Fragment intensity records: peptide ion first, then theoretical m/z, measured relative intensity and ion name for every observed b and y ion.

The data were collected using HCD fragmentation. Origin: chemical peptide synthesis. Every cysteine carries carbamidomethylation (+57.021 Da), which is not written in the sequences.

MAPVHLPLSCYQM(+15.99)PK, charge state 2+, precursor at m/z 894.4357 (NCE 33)
147.113 5 <y1>
203.085 7 <b2>
244.166 25 <y2>
300.138 18 <b3>
391.201 9 <y3>
399.206 6 <b4>
519.260 3 <y4>
536.265 43 <b5>
553.778 1 <b10++>
570.265 3 <y9++>
626.807 2 <y10++>
649.349 55 <b6>
682.323 4 <y5>
695.336 9 <y11++>
699.339 1 <b12++>
744.871 1 <y12++>
746.402 1 <b7>
793.397 15 <y13++>
828.915 3 <y14++>
842.354 4 <y6>
859.486 2 <b8>
929.386 7 <y7>
1042.470 3 <y8>
1106.549 2 <b10>
1139.522 100 <y9>
1252.606 18 <y10>
1269.612 2 <b11>
1389.665 8 <y11>
1397.670 3 <b12>
1488.734 2 <y12>
1544.706 2 <b13>

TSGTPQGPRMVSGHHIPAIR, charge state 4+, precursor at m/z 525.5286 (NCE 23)
189.087 16 <b2>
246.108 1 <b3>
347.156 5 <b4>
353.722 3 <y6++>
456.293 10 <y4>
507.245 3 <b10++>
509.949 1 <y14+++>
510.913 1 <b15+++>
569.377 2 <y5>
584.986 38 <y16+++>
618.669 8 <y17+++>
637.676 100 <y18+++>
666.687 33 <y19+++>

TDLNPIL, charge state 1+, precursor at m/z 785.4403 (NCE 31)
132.102 4 <y1>
217.082 9 <b2>
330.166 13 <b3>
342.239 100 <y3>
444.209 25 <b4>
456.282 16 <y4>
541.262 18 <b5>
654.346 17 <b6>

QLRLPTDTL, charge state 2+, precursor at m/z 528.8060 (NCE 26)
132.102 50 <y1>
233.150 41 <y2>
242.150 5 <b2>
348.177 4 <y3>
398.251 8 <b3>
412.735 17 <b7++>
463.259 100 <b8++>
546.277 20 <y5>
608.388 3 <b5>
659.361 5 <y6>
709.436 24 <b6>
815.462 19 <y7>
824.462 90 <b7>
925.510 55 <b8>

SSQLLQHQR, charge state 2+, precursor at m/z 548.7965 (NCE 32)
175.119 44 <y1>
303.130 26 <b3>
303.178 27 <y2>
416.214 17 <b4>
440.236 44 <y3>
505.281 15 <y8++>
568.295 71 <y4>
681.379 100 <y5>
794.463 54 <y6>
922.522 19 <y7>

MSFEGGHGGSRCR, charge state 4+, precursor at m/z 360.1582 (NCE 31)
175.119 45 <y1>
335.150 13 <y2>
346.666 31 <y6++>
407.184 9 <y11+++>
415.196 21 <y7++>
443.707 24 <y8++>
472.217 100 <y9++>
536.739 79 <y10++>
610.273 10 <y11++>

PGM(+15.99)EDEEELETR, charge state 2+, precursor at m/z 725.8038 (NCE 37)
155.081 53 <b2>
175.119 100 <y1>
276.167 51 <y2>
302.117 33 <b3>
405.209 13 <y3>
518.293 17 <y4>
647.336 25 <y5>
776.378 26 <y6>
905.421 43 <y7>
1020.448 41 <y8>
1149.491 36 <y9>

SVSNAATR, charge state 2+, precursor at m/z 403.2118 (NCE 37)
175.119 89 <y1>
187.108 24 <b2>
276.167 10 <y2>
418.241 17 <y4>
532.284 16 <y5>
619.316 100 <y6>

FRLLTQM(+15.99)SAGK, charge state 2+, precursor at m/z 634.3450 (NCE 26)
147.113 39 <y1>
204.134 100 <y2>
275.171 30 <y3>
304.177 19 <b2>
362.203 27 <y4>
453.747 8 <b7++>
497.263 9 <b8++>
509.239 19 <y5>
530.345 40 <b4>
532.781 6 <b9++>
560.811 6 <y10++>
631.393 26 <b5>
637.297 8 <y6>
738.345 29 <y7>
759.451 41 <b6>
851.429 7 <y8>
906.487 23 <b7>
964.513 34 <y9>
993.519 26 <b8>
1064.556 86 <b9>
1121.577 54 <b10>

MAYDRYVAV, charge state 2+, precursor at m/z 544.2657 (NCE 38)
118.086 74 <y1>
189.123 38 <y2>
607.356 34 <y5>
637.276 44 <b5>
722.383 31 <y6>
800.340 38 <b6>
885.446 100 <y7>
956.484 90 <y8>
970.445 40 <b8>

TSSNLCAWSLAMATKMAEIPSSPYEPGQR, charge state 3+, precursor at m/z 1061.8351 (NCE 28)
175.119 9 <y1>
189.087 7 <b2>
390.162 10 <b4>
423.709 1 <y7++>
457.252 35 <y4>
467.225 5 <y8++>
503.246 15 <b5>
559.267 13 <y10++>
586.294 3 <y5>
615.809 2 <y11++>
663.277 3 <b6>
734.314 3 <b7>
749.358 4 <y6>
845.417 2 <y15++>
846.410 24 <y7>
933.442 8 <y8>
996.979 2 <y18++>
1020.474 11 <y9>
1032.498 3 <y19++>
1033.989 2 <b19++>
1089.040 2 <y20++>
1117.527 100 <y10>
1120.509 7 <b10>
1132.556 4 <y21++>
1225.596 5 <y22++>
1230.611 9 <y11>
1261.114 4 <y23++>
1341.130 3 <y24++>
1359.654 8 <y12>
1430.691 7 <y13>
1561.732 6 <y14>
1689.827 2 <y15>

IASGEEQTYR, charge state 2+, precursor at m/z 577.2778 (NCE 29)
175.119 5 <y1>
185.128 35 <b2>
272.160 5 <b3>
329.182 1 <b4>
338.182 5 <y2>
348.669 1 <y5++>
413.190 2 <y6++>
439.230 9 <y3>
441.701 1 <y7++>
485.217 8 <y8++>
520.736 4 <y9++>
567.289 12 <y4>
696.331 21 <y5>
825.374 9 <y6>
882.395 26 <y7>
969.427 100 <y8>
1040.464 39 <y9>